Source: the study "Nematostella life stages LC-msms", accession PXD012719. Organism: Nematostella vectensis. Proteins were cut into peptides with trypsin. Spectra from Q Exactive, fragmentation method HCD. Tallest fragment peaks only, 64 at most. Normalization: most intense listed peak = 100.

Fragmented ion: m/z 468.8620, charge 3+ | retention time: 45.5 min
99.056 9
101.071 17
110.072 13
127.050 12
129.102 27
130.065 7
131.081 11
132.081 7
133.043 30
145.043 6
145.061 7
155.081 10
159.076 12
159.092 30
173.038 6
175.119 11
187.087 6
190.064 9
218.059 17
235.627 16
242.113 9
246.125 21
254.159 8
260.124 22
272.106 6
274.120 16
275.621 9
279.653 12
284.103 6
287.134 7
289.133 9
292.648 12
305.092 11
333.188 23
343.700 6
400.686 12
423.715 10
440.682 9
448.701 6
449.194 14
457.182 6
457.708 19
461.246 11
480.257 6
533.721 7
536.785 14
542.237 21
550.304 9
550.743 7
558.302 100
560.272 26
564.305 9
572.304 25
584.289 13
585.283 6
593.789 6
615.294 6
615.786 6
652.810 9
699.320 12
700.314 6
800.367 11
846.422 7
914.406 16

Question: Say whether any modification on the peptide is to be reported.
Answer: Yes: carbamidomethylation on C1.

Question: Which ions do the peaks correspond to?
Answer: 175.119 y1 +R | 333.188 y3 +GT | 235.627 y4++ +H | 584.289 y5 +N | 292.648 y5++ | 699.320 y6 +D | 800.367 y7 +T | 400.686 y7++ | 914.406 y8 +N | 457.708 y8++ | 550.743 y9++ +W | 218.059 b2 +C(cam)G | 305.092 b3 +S | 448.701 y8-H2O++ | 449.194 y8-NH3++ | 542.237 y9-NH3++ | 133.043 a1 | 190.064 a2 | 110.072 imm(H) | 159.092 imm(W)

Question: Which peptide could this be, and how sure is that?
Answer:
  C(cam)GSWNTDNHGTR [near certain]